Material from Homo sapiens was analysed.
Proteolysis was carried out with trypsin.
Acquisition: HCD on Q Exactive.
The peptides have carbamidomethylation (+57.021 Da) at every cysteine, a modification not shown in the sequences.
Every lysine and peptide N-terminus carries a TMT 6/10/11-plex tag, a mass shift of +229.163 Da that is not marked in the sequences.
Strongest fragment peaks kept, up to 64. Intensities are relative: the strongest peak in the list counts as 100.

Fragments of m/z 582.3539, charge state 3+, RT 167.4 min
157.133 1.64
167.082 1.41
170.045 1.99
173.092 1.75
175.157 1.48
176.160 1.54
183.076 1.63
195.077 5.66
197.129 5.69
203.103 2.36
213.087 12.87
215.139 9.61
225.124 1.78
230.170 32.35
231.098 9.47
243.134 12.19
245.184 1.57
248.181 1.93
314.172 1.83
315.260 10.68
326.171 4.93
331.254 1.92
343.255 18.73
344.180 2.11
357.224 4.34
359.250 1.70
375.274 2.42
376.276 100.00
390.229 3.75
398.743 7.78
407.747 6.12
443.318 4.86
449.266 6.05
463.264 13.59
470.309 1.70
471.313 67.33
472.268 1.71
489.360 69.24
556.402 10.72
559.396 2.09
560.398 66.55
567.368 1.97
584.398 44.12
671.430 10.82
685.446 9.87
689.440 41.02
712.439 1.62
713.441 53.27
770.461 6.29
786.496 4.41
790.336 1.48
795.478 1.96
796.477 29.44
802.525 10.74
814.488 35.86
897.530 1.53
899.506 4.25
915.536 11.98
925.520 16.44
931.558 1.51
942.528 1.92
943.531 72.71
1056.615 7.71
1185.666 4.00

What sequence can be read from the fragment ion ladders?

Neutral precursor mass: 1744.040 Da, from m/z 582.3539 at charge 3+.

y ladder from the C-terminus, baseline water + proton = 19.018:
y1 376.276: +357.258 = K(+229.16)
y2 489.360: +113.084 = L/I
y3 560.398: +71.038 = A
y4 689.440: +129.042 = E
y5 802.525: +113.085 = L/I
y6 931.558: +129.033 = E
Step from the final y ion to the whole peptide (MH+): 813.49 = residues left unassigned

b series, read from the N-terminus, starting from a proton (1.007):
b1 343.255: +342.248 = L/I with the terminal +229.16
b2 471.313: +128.058 = Q
b3 584.398: +113.085 = L/I
b4 713.441: +129.043 = E
b5 814.488: +101.047 = T
b6 943.531: +129.043 = E
b7 1056.615: +113.084 = L/I
b8 1185.666: +129.051 = E
The gap from the last b ion to the whole peptide (MH+, less water) is 541.37, which corresponds to residues left unassigned

For the matched peptide, LQLETEIEALK, the calculated mass is 1744.039 Da. These steps cannot tell L from I.

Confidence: almost certain, 99%
Fragment ions:
y(1)	376.276
b(6)	943.531
y(2)	489.360
b(2)	471.313
y(3)	560.398
b(4)	713.441
b(3)	584.398
y(4)	689.440
b(5)	814.488
whole tag	230.170
b(5)-H2O	796.477
b(1)	343.255
b(6)-H2O	925.520
ET-H2O internal	213.087
LE internal	243.134
a(6)	915.536
y(4)-H2O	671.430
y(5)	802.525
a(3)	556.402
a(1)	315.260
a(4)	685.446
LE-CO internal	215.139
ET internal	231.098
b(7)	1056.615
LET-H2O internal	326.171
a(2)	443.318
a(5)	786.496
b(8)	1185.666
ET-CO internal	203.103
LET internal	344.180
b(3)-NH3	567.368
IEA internal	314.172
LE-H2O internal	225.124
y(1)-NH3	359.250
y(2)++	245.184
y(6)	931.558